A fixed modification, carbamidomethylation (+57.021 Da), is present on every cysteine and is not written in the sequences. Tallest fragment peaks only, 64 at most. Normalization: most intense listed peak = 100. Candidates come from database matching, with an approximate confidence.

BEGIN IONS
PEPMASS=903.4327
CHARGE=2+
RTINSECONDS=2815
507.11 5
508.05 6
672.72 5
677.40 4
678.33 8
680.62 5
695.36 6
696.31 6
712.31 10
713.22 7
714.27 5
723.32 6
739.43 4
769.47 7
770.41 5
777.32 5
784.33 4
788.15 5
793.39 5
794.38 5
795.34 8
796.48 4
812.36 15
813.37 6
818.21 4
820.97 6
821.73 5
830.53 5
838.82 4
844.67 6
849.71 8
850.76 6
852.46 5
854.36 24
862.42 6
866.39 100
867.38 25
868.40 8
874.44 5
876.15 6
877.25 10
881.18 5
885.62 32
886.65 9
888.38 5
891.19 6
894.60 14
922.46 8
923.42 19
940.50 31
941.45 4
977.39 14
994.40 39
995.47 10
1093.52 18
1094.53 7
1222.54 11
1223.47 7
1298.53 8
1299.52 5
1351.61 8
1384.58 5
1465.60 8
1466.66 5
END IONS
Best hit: GLGLNEEVQPSMESSTK
Posterior probability: 0.99
Modified residues: none
Share of listed intensity explained: 58%
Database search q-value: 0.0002
Observed mass: 1804.851 Da
Ion assignments: y8+ 866.39, y9+ 994.40, b9+ 940.50, y8+ 13C 867.38, b9-NH3+ 923.42, y10+ 1093.52, b8+ 812.36, y9-NH3+ 977.39, parent-H2O++ 894.60, y11+ 1222.54, y9+ 13C 995.47, y13+ 1465.60, y12+ 1351.61, b9-H2O+ 922.46, b8-NH3+ 795.34, y10+ 13C 1094.53, y11+ 13C 1223.47, y7+ 769.47, b7-H2O+ 695.36, b8+ 13C 813.37, y13+ 13C 1466.66, b13+ 1384.58, b8-NH3+ 13C 796.48, b9+ 13C 941.45

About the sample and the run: Digest: trypsin. Tandem mass spectra were obtained by CID. MS2 resolution: low (0.5 m/z tolerance).